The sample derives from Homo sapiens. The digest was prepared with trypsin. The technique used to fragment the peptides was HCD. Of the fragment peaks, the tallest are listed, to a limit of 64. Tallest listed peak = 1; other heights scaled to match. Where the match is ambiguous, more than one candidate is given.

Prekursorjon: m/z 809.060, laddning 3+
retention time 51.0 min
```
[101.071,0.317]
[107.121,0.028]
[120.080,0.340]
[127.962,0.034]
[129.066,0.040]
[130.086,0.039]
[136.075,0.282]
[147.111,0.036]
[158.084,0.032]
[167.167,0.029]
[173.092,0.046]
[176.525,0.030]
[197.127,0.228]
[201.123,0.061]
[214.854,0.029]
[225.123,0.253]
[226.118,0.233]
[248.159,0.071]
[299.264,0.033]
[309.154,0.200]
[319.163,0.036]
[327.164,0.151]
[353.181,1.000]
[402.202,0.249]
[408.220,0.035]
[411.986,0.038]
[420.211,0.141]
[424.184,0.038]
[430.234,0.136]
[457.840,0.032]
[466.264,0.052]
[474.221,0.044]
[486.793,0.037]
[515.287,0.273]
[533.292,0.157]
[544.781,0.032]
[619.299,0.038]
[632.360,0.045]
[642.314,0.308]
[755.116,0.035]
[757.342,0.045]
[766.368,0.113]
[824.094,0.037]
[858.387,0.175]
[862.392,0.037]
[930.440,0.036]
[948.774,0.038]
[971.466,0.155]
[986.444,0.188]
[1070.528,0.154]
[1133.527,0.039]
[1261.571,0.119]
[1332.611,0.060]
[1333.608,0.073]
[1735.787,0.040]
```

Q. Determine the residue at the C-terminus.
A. K, lysine.

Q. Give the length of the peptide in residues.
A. 22 residues long.

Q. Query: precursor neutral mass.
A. 2424.158 Da, obtained as 3 × (m/z − 1.00728).

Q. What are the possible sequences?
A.
- [Gln->pyro-Glu]-QLQLSDPQTVAGAFGYFQQDTK (99%)

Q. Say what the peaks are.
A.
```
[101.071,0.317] [immonium Q]
[107.121,0.028] [?]
[120.080,0.340] [immonium F]
[127.962,0.034] [?]
[129.066,0.040] [int(AG)]
[130.086,0.039] [y_1-NH3+]
[136.075,0.282] [immonium Y]
[147.111,0.036] [y_1+]
[158.084,0.032] [?]
[167.167,0.029] [?]
[173.092,0.046] [y_3-H2O++]
[176.525,0.030] [?]
[197.127,0.228] [a_2+]
[201.123,0.061] [int(LS)]
[214.854,0.029] [?]
[225.123,0.253] [b_2+]
[226.118,0.233] [int(PQ)]
[248.159,0.071] [y_2+]
[299.264,0.033] [?]
[309.154,0.200] [int(PQT-H2O)]
[319.163,0.036] [?]
[327.164,0.151] [int(PQT)]
[353.181,1.000] [b_3+]
[402.202,0.249] [?]
[408.220,0.035] [?]
[411.986,0.038] [?]
[420.211,0.141] [?]
[424.184,0.038] [?]
[430.234,0.136] [?]
[457.840,0.032] [?]
[466.264,0.052] [b_4+]
[474.221,0.044] [y_4-NH3+]
[486.793,0.037] [?]
[515.287,0.273] [?]
[533.292,0.157] [?]
[544.781,0.032] [?]
[619.299,0.038] [y_5+]
[632.360,0.045] [?]
[642.314,0.308] [?]
[755.116,0.035] [?]
[757.342,0.045] [?]
[766.368,0.113] [y_6+]
[824.094,0.037] [?]
[858.387,0.175] [?]
[862.392,0.037] [?]
[930.440,0.036] [?]
[948.774,0.038] [?]
[971.466,0.155] [?]
[986.444,0.188] [y_8+]
[1070.528,0.154] [?]
[1133.527,0.039] [y_9+]
[1261.571,0.119] [y_11+]
[1332.611,0.060] [y_12+]
[1333.608,0.073] [y_12+ isotope]
[1735.787,0.040] [?]
```

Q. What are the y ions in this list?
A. y1, y2, y5, y6, y8, y9, y11 and y12.